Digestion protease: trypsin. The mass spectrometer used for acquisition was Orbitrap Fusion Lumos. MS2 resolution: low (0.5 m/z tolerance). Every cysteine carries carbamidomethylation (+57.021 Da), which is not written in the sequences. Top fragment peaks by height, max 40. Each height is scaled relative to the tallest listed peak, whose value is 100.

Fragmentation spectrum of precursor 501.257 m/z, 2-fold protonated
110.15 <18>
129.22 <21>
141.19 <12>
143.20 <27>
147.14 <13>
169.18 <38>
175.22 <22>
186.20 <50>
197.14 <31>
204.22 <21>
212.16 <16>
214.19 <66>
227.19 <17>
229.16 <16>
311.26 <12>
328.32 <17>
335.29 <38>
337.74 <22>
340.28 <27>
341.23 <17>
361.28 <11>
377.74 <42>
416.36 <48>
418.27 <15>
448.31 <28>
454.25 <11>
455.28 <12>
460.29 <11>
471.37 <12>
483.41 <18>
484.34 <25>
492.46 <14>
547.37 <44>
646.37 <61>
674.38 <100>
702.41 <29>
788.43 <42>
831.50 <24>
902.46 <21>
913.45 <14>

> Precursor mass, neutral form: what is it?
A neutral mass of 1000.499 Da follows from (m/z − 1.00728) × 2.

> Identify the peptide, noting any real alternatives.
VNNPEIMGK (99%)

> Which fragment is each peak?
mz,ion
674.38,y6+
214.19,b2+
186.20,a2+
788.43,y7+
335.29,y3+
197.14,b2-NH3+
448.31,y4+
337.74,y6++
129.22,y1-H2O+
902.46,y8+
204.22,y2+
328.32,b3+
492.46,parent-H2O++
147.14,y1+
311.26,b3-NH3+

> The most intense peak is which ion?
The m/z 674.38 peak is y6+, meaning the last 6 residues (PEIMGK), charge 1+.

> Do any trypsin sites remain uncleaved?
The peptide contains none.